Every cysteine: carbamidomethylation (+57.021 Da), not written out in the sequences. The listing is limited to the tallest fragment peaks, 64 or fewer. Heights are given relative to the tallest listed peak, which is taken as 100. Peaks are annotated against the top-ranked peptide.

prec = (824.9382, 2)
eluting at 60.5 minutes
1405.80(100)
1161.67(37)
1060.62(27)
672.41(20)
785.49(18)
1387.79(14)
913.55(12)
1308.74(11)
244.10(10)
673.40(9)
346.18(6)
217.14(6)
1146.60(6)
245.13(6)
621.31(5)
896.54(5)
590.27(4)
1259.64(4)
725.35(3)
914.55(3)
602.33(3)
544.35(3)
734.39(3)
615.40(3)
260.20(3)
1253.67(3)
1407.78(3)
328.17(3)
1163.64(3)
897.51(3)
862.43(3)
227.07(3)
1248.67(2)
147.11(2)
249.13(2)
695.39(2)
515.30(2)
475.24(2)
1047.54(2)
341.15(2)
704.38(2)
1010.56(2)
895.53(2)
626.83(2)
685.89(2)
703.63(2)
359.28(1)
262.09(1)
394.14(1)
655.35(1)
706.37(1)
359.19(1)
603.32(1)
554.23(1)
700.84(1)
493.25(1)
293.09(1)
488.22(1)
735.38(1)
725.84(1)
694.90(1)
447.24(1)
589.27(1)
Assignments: [(147.11, "y1+"), (217.14, "int PF-CO"), (227.07, "b2-NH3+"), (244.10, "b2+"), (245.13, "int PF"), (249.13, "int FT"), (260.20, "y2+"), (341.15, "b3+"), (346.18, "int PFT"), (488.22, "b4+"), (493.25, "int PFTF"), (544.35, "y5+"), (589.27, "b5+"), (615.40, "y6+"), (621.31, "int PFTFQ"), (672.41, "y7+"), (734.39, "int PFTFQL"), (785.49, "y8+"), (896.54, "y9-NH3+"), (913.55, "y9+"), (1060.62, "y10+"), (1161.67, "y11+"), (1308.74, "y12+"), (1387.79, "y13-H2O+"), (1405.80, "y13+")]
Peptide matches:
1. DQPFTFQLGAGQVIK	confident, 99%
Modifications: none
Matched intensity: 78%
Cleavages seen: 11 of 14
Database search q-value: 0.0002
Measured neutral mass: 1647.862 Da

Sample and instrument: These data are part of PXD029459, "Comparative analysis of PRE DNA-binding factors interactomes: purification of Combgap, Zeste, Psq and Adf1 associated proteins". Species of origin: Drosophila melanogaster. Affinity purification coupled to mass spectrometry was used to identify proteins associated with four Polycomb Response Element DNA-binding factors (Combgap, Psq, Zeste and Adf1) in Drosophila. Nuclear extracts from S2 cells were immunoprecipitated with polyclonal antibodies against each factor or with non-immune rabbit IgG as a control, each in triplicate. Sample conditions: strain: S2 cells; material: nuclear extract; extract: immunoprecipitation eluate. Proteins were proteolysed with trypsin. Instrument: Orbitrap Fusion Lumos.